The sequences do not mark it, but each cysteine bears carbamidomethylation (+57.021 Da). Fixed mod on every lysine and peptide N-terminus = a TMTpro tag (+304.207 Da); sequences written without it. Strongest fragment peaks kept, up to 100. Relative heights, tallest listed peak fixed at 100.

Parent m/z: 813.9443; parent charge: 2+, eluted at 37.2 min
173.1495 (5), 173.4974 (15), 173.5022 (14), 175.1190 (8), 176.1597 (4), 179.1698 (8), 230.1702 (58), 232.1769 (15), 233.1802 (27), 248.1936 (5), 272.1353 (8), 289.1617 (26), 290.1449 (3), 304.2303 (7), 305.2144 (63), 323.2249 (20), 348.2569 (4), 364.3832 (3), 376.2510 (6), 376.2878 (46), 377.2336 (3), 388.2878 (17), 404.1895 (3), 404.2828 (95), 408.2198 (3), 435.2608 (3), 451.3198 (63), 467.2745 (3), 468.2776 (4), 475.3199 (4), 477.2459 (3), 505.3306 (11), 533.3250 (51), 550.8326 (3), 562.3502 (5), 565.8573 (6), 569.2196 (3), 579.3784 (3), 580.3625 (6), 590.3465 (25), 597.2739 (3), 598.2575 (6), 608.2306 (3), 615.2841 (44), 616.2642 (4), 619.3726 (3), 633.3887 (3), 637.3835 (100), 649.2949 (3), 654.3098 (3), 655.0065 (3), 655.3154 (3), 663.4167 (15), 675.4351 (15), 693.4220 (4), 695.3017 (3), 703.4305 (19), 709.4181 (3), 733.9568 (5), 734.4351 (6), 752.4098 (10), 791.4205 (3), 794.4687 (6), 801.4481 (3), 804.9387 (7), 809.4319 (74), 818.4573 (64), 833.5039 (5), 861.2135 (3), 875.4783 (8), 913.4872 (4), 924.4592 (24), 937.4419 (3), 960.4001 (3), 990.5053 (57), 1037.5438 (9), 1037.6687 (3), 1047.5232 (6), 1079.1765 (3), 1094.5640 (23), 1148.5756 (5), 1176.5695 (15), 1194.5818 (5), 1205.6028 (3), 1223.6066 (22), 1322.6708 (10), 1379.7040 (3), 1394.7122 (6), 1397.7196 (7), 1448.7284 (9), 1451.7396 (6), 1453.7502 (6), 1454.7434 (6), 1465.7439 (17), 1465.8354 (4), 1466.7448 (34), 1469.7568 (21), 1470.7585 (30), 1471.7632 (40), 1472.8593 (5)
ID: VEGLDGDGEK [very high]
Mods: only the fixed ones; Elemental formula: C57[13C]14H117N13[15N]4O25; Theoretical neutral mass: 1625.8758 Da; Precursor mass error: -1.1 ppm; Matched intensity: 57%; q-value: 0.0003; Protein match: Alpha-2-macroglobulin receptor-associated protein (Lrpap1, Q99068); Position in protein: 101-110; Species: Rattus norvegicus; Measured neutral mass: 1625.874 Da
Peak labels: 305.2144: intact tag, 376.2878: a1, 404.2828: b1, 451.3198: y1, 505.3306: a2, 533.3250: b2, 562.3502: a3, 580.3625: y2, 590.3465: b3, 619.3726: y3-H2O, 637.3835: y3, 675.4351: a4, 703.4305: b4, 752.4098: y4, 791.4205: y5-H2O, 804.9387: prec-H2O²⁺, 809.4319: y5, 818.4573: b5, 875.4783: b6, 924.4592: y6, 990.5053: b7, 1037.5438: y7, 1047.5232: b8, 1094.5640: y8, 1148.5756: a9, 1176.5695: b9, 1205.6028: y9-H2O, 1223.6066: y9
Likely interfering peptide: GLSATVTGGQK [z=2] - 475.3199: b2, 579.3784: y2, 633.3887: b4, 693.4220: y4, 734.4351: b5, 794.4687: y5, 833.5039: b6

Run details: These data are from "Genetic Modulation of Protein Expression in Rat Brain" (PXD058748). Sample source (organism): Rattus norvegicus. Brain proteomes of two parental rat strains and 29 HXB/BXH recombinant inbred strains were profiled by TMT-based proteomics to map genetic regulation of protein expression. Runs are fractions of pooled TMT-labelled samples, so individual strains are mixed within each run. Conditions of this sample: material: whole brain. The peptides come from proteins digested with trypsin. Instrument: Orbitrap Fusion (fragmentation by HCD).